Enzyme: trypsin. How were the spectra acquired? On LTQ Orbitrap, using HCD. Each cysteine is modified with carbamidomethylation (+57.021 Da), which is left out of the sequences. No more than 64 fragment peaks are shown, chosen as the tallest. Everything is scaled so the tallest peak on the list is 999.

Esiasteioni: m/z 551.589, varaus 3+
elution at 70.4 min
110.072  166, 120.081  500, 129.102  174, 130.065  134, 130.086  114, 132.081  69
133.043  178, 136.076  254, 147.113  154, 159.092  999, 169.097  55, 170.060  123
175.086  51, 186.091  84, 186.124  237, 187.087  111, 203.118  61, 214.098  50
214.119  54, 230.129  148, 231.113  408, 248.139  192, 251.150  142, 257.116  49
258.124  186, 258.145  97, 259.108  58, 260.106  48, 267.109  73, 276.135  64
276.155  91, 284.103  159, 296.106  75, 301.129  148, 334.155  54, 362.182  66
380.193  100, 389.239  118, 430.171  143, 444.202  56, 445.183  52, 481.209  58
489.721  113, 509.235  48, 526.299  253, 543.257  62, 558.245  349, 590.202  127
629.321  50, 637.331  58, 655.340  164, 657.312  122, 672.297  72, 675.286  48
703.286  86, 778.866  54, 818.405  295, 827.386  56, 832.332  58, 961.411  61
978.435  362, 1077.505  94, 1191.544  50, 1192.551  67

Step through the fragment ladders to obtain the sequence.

With m/z 551.589 and charge 3+, the precursor has a neutral mass of 1651.745 Da.

Beginning at water plus a proton (19.018), read the y ions from the C-terminus:
y1 147.113: +128.095 = K
y2 276.155: +129.042 = E
y3 389.239: +113.084 = L/I
y4 526.299: +137.060 = H
y5 655.340: +129.041 = E
y6 818.405: +163.065 = Y
y7 978.435: +160.030 = C(+57.02)
y8 1077.505: +99.070 = V
y9 1191.544: +114.039 = N
Last y ion to whole peptide (MH+): 461.21 = a gap, left open

Putting the steps together: <gap 461.21>NVCYEHLEK. This is not a full sequence. Mass does not tell L from I, so L stands for either.

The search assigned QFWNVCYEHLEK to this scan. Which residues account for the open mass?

461.21 = QFW (calculated 461.206)
Calculated mass 1651.745 Da; observed 1651.745 Da.

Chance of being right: 0.99
Explained peaks: 147.113 = y(1)+ | 276.155 = y(2)+ | 389.239 = y(3)+ | 526.299 = y(4)+ | 655.340 = y(5)+ | 818.405 = y(6)+ | 978.435 = y(7)+ | 489.721 = y(7)++ | 1077.505 = y(8)+ | 1191.544 = y(9)+ | 276.135 = b(2)+ | 129.102 = y(1)-H2O+ | 130.086 = y(1)-NH3+ | 258.145 = y(2)-H2O+ | 637.331 = y(5)-H2O+ | 961.411 = y(7)-NH3+ | 481.209 = y(7)-NH3++ | 258.124 = b(2)-H2O+ | 259.108 = b(2)-NH3+ | 444.202 = b(3)-H2O+ | 445.183 = b(3)-NH3+ | 558.245 = b(4)-H2O+ | 657.312 = b(5)-H2O+ | 248.139 = a(2)+ | 186.124 = NV-CO internal | 214.119 = NV internal | 251.150 = HL internal | 260.106 = VC internal | 267.109 = EH internal | 301.129 = WN internal | 334.155 = FW internal | 362.182 = EHL-H2O internal | 380.193 = EHL internal | 430.171 = YEH internal | 509.235 = EHLE internal | 543.257 = YEHL internal | 590.202 = CYEH internal | 110.072 = Imm-H | 120.081 = Imm-F | 133.043 = Imm-C(cam) | 136.076 = Imm-Y | 159.092 = Imm-W | 1192.551 = y(9)+ isotope